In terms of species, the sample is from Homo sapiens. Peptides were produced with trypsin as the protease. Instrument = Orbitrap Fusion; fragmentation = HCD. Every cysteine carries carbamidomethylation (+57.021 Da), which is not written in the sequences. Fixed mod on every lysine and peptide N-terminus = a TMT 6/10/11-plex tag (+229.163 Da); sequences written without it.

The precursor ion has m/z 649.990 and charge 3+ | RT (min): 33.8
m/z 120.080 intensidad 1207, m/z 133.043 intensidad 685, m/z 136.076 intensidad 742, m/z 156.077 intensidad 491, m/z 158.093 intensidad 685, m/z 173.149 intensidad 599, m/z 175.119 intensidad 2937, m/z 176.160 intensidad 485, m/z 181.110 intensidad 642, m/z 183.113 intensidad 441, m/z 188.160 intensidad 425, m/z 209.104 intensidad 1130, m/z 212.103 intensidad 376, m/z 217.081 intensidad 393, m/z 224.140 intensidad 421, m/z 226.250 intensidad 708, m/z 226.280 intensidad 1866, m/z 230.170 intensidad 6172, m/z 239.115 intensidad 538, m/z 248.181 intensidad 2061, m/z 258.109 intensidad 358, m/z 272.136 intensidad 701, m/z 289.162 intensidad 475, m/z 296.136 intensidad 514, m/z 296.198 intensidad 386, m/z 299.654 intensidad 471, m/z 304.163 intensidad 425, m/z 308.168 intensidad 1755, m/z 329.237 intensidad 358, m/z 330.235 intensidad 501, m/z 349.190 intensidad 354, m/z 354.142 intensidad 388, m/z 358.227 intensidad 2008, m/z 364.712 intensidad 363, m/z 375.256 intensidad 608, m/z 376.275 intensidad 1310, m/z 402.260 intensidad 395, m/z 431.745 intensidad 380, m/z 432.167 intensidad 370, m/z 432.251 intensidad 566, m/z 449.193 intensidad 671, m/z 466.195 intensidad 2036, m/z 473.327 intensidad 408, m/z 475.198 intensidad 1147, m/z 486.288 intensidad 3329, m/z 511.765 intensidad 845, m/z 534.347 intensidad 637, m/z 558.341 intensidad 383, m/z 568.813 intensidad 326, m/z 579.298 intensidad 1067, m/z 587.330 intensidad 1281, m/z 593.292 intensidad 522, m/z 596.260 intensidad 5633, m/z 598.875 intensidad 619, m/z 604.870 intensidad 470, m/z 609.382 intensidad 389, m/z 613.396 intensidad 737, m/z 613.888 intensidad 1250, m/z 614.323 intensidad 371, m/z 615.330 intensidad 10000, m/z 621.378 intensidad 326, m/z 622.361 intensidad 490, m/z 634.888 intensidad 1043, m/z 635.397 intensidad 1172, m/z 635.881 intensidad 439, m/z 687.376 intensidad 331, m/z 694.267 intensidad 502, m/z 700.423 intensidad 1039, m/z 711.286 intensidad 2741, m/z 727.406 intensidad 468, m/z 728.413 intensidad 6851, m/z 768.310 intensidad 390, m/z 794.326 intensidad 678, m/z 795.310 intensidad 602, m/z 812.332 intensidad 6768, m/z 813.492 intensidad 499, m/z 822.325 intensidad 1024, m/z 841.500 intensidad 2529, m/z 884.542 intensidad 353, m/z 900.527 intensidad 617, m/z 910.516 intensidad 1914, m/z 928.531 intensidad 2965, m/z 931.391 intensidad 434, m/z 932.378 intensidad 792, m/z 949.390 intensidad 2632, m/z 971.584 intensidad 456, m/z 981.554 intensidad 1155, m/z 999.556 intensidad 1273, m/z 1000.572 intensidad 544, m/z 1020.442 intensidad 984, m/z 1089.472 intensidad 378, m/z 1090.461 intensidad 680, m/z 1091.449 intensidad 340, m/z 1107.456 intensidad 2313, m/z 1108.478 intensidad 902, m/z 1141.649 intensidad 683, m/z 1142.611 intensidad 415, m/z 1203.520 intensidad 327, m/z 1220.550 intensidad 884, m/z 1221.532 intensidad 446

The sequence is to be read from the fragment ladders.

Since the precursor at m/z 649.990 has charge 3+, its neutral mass is 1946.948 Da.

y ladder as read from the C-terminus, with water plus a proton (19.018) as the base:
y1 175.119: +156.101 = R
y2 289.162: +114.043 = N
y3 449.193: +160.031 = C(+57.02)
y4 596.260: +147.067 = F
y5 711.286: +115.026 = D
y6 812.332: +101.046 = T
y7 949.390: +137.058 = H
y8 1020.442: +71.052 = A
y9 1107.456: +87.014 = S
y10 1220.550: +113.094 = L/I
Remaining mass between the last y ion and MH+: 727.41 = an unresolved gap

b-ion ladder, read starting at the N-terminus, from a single proton (1.007):
b1 358.227: +357.220 = Q with the terminal +229.16
b2 486.288: +128.061 = Q
b3 615.330: +129.042 = E
b4 728.413: +113.083 = L/I
b5 841.500: +113.087 = L/I
b6 928.531: +87.031 = S
b7 999.556: +71.025 = A

Sequence matched: QQELLSAHTDFCNR (theoretical mass 1946.947 Da). These steps cannot tell L from I.

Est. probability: 0.99
Fragment assignments:
175.119: y1
289.162: y2
449.193: y3
596.260: y4
711.286: y5
812.332: y6
949.390: y7
475.198: y7++
1020.442: y8
1107.456: y9
1220.550: y10
358.227: b1
486.288: b2
615.330: b3
728.413: b4
841.500: b5
928.531: b6
999.556: b7
568.813: b8++
158.093: y1-NH3
272.136: y2-NH3
432.167: y3-NH3
694.267: y5-NH3
794.326: y6-H2O
795.310: y6-NH3
931.391: y7-H2O
932.378: y7-NH3
466.195: y7-H2O++
1089.472: y9-H2O
1203.520: y10-NH3
910.516: b6-H2O
981.554: b7-H2O
330.235: a1
587.330: a3
700.423: a4
181.110: int(AH-CO)
209.104: int(AH)
217.081: int(TD)
239.115: int(HT)
258.109: int(QE)
296.136: int(SAH)
354.142: int(HTD)
120.080: imm(F)
133.043: imm(C(cam))
230.170: whole tag